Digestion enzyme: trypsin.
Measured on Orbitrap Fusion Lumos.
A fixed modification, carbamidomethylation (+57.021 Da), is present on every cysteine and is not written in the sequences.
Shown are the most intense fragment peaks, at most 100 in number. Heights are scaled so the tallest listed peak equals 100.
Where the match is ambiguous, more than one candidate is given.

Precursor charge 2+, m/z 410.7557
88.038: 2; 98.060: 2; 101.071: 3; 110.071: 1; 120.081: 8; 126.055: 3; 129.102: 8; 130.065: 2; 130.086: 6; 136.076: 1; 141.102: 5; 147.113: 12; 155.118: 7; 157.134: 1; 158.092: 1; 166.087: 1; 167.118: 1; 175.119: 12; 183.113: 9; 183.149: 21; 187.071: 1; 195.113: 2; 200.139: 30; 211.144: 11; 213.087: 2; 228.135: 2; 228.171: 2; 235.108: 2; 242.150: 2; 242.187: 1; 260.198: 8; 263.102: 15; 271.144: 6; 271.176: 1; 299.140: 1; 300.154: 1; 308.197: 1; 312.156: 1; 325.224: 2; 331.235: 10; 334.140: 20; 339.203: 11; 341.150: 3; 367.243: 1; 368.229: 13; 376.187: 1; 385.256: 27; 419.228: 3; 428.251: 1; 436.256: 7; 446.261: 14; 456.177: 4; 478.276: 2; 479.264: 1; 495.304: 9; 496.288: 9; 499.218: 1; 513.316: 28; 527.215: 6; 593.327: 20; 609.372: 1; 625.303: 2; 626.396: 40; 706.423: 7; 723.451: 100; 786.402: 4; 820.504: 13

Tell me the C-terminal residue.
R, arginine.

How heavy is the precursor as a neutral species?
Multiplying (m/z − 1.00728) by 2 gives a neutral mass of 819.497 Da.

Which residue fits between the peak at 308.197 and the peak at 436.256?
With a residue mass of 128.059, glutamine (Q) matches the gap of 128.059.

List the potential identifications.
PPLQPIR, probability 99%

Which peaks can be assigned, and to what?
[(101.071, "immonium Q"), (158.092, "y1-NH3"), (167.118, "a2"), (175.119, "y1"), (183.149, "internal PL-CO"), (195.113, "b2"), (211.144, "internal PL"), (242.150, "internal LQ"), (271.176, "y2-NH3"), (308.197, "b3"), (339.203, "internal PLQ"), (367.243, "y3-H2O"), (368.229, "y3-NH3"), (385.256, "y3"), (419.228, "b4-NH3"), (436.256, "b4"), (495.304, "y4-H2O"), (496.288, "y4-NH3"), (513.316, "y4"), (609.372, "y5-NH3"), (626.396, "y5"), (706.423, "y6-NH3"), (723.451, "y6"), (820.504, "precursor")]

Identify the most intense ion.
The identity of the m/z 723.451 peak is y6: the last 6 residues (PLQPIR), charge 1+.